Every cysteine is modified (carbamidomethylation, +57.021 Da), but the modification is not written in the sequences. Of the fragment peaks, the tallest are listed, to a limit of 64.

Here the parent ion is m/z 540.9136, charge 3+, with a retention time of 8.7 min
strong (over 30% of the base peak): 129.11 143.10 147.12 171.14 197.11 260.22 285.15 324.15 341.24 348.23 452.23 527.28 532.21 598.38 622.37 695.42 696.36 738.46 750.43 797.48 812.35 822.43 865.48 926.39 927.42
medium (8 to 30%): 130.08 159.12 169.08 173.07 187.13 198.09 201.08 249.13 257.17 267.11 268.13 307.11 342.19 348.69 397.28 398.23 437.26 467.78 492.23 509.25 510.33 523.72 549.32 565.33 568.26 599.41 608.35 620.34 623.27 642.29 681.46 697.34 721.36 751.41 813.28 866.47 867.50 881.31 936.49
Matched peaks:
y1-H2O	129.11
a2	143.10
y1	147.12
immonium W	159.12
b2	171.14
y2-NH3	187.13
y3	341.24
y6++	348.23
b4	437.26
y4-H2O	509.25
y4	527.28
b5	568.26
y5	598.38
y5 iso1	599.41
y6	695.42
y6 iso1	696.36
b7	812.35
b7 iso1	813.28
b8	926.39
b8 iso1	927.42
Peptide: AVEHMEDNPAWHGK
Certainty: firm
Backbone bonds with an ion: 9 of 13
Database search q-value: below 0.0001
Protein match: Ribulose-phosphate 3-epimerase (Nmar_0299, A9A411)
Stretches of unproven order: A1-V2, E3-H4, E6-D7, H12-G13

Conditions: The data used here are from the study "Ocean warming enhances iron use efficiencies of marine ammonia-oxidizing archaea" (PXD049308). The sample under study is from Nitrosopumilus maritimus SCM1. Conditions of this sample: strain: SCM1; material: whole cells; medium: trace metal clean medium with 1 mM ammonia. Proteins were digested with trypsin. Spectrometer: Orbitrap Fusion. Fragments were measured at unit resolution, so match them within 0.5 m/z.